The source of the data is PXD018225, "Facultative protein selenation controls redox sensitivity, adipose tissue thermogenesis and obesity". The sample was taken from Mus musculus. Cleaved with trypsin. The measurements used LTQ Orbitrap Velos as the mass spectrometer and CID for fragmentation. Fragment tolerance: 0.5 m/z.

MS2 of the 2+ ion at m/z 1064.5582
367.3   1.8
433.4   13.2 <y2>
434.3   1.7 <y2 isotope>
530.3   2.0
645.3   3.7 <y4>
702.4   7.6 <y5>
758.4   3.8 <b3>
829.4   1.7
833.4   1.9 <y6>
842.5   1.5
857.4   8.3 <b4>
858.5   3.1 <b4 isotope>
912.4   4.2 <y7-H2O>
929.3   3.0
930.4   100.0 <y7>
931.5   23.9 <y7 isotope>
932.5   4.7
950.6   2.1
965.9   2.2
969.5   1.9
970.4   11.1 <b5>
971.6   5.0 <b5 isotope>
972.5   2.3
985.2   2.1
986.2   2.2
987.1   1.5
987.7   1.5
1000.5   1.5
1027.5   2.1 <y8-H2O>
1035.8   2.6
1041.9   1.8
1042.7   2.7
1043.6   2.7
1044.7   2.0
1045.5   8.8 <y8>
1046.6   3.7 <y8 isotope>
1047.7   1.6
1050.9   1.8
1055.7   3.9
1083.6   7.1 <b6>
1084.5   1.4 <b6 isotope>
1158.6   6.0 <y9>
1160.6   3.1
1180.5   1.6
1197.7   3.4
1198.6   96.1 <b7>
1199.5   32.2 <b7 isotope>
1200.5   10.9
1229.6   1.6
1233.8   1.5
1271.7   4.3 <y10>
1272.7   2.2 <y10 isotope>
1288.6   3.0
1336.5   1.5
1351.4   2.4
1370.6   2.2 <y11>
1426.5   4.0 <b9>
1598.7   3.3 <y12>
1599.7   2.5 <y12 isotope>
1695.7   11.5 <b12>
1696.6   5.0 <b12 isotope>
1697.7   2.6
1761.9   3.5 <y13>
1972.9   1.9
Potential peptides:
#1 (+229.16)-HYC(+125.05)VILDPMGPDGK(+229.16) (prob. 0.99)
Modifications: a TMT 6/10/11-plex tag on the N-terminus, N-ethylmaleimide on C3 and a TMT 6/10/11-plex tag on K14 | Molecular formula: C90[13C]8H152N20[15N]2O26S2 | Calculated monoisotopic mass: 2127.0899 Da | Error: +5.6 ppm | Bond coverage: 11 of 13 | Protein: Major vault protein (Mvp, Q9EQK5) | Organism: Mus musculus | Order taken from the database: P11-D12, G13-K14